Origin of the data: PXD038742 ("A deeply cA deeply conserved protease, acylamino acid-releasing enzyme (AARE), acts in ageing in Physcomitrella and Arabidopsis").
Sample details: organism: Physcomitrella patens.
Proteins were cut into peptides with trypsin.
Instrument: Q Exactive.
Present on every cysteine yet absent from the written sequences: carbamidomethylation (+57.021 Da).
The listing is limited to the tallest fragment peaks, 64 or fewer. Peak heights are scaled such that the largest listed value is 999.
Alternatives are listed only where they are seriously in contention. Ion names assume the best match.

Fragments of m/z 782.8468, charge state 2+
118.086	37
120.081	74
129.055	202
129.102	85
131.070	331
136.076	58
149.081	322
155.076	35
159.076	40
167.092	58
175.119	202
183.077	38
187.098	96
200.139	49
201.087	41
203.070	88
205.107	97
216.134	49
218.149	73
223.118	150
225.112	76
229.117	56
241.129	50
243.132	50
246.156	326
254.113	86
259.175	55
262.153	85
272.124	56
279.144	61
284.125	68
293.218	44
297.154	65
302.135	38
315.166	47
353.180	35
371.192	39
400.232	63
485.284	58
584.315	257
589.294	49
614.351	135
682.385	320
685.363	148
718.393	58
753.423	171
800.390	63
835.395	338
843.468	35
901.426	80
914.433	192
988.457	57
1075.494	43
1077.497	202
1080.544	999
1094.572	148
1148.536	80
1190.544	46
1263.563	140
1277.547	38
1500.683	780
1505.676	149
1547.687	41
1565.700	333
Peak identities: y_1 at 175.119; y_3 at 400.232; y_5 at 584.315; y_6 at 685.363; y_7 at 800.390; y_8 at 914.433; y_9 at 1077.497; y_10 at 1148.536; y_11 at 1263.563; b_2 at 203.070; b_3 at 302.135; b_3-H2O at 284.125; Imm-Y at 136.076
Rank 1: DSVDAYNDTPSPQR [99%]
Modifications: none | Mass error: -0.7 ppm | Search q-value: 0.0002 | Source protein: C2 domain-containing protein (LOC112295771, A0A2K1IX65) | Observed mass: 1563.679 Da